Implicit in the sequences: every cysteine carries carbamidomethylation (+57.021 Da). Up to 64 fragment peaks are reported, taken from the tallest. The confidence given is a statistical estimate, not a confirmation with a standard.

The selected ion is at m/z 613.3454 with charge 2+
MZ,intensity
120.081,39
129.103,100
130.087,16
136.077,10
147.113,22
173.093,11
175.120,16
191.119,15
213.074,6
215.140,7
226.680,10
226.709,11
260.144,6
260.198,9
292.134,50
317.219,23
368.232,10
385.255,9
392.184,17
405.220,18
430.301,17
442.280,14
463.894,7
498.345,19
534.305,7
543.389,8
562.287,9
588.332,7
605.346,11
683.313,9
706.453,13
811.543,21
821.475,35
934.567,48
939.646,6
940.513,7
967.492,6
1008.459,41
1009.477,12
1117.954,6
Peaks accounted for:
147.11: y1 +K
260.20: y2 +L
317.22: y3 +G
430.30: y4 +L
543.39: y5 +I
706.45: y6 +Y
821.48: y7 +D
934.57: y8 +L
292.13: b2 +M[+31.9898]K
405.22: b3 +L
683.31: b5 +DY
129.10: y1-H2O
130.09: y1-NH3
392.18: int. LDY
136.08: immonium Y
Possible sequences:
  M[+31.9898]KLDYILGLK	medium
Observed mass: 1224.676 Da

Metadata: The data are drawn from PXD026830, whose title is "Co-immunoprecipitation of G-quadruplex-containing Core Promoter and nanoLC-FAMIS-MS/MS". Sample: Homo sapiens. Sample conditions: strain: HEK293T; material: nuclear extract; extract: pull-down with biotinylated G4-containing core promoter DNA; treatment: TMPyP4; dose: 20 µM. Cleaved with trypsin. Recorded with HCD fragmentation (instrument: Orbitrap Exploris 480).